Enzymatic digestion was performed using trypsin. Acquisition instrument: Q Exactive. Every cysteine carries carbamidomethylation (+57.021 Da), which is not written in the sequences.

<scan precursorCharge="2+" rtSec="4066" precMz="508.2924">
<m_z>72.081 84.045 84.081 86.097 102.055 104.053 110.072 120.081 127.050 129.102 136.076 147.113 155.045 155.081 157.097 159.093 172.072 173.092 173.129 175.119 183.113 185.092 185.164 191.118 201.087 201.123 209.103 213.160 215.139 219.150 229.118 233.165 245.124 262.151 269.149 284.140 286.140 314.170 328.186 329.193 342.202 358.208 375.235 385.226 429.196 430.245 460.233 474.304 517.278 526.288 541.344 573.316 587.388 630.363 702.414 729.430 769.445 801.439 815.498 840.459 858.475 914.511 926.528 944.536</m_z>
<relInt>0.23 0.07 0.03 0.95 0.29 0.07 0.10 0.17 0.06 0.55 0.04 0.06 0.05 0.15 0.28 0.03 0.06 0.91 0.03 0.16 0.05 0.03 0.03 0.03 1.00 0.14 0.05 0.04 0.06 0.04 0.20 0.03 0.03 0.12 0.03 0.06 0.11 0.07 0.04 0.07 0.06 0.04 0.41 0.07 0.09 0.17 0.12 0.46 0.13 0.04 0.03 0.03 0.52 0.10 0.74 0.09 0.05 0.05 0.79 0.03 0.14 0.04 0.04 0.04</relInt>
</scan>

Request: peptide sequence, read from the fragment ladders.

The precursor m/z of 508.2924 at charge 2+ translates to a neutral mass of 1014.570 Da.

y ions read from the C-terminal end; the starting point is water plus a proton (19.018):
y1 175.119: +156.101 = R
y2 262.151: +87.032 = S
y3 375.235: +113.084 = L/I
y4 474.304: +99.069 = V
y5 587.388: +113.084 = L/I
y6 702.414: +115.026 = D
y7 815.498: +113.084 = L/I
y8 944.536: +129.038 = E
Delta (MH+ - last y): 71.04 = A

b ions read from the N-terminal end; the starting point is a proton (1.007):
b2 201.087: +200.080 = possibly A + E
b3 314.170: +113.083 = L/I
b4 429.196: +115.026 = D

The spectrum is assigned to AELDLVLSR, calculated mass 1014.571 Da. Caveat: nothing in these steps tells L from I.

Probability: 99%
What each peak is:
72.081,V immonium
84.045,E-H2O immonium
86.097,L/I immonium
102.055,E immonium
173.092,a2
173.129,int. LS-CO
175.119,y1
183.113,int. LS-H2O
185.164,int. LV-CO
201.087,b2
201.123,int. LS
213.160,int. LV
229.118,int. LD
245.124,y2-NH3
262.151,y2
314.170,b3
328.186,int. DLV
342.202,int. LDL
358.208,y3-NH3
375.235,y3
429.196,b4
474.304,y4
587.388,y5
702.414,y6
815.498,y7
926.528,y8-H2O
944.536,y8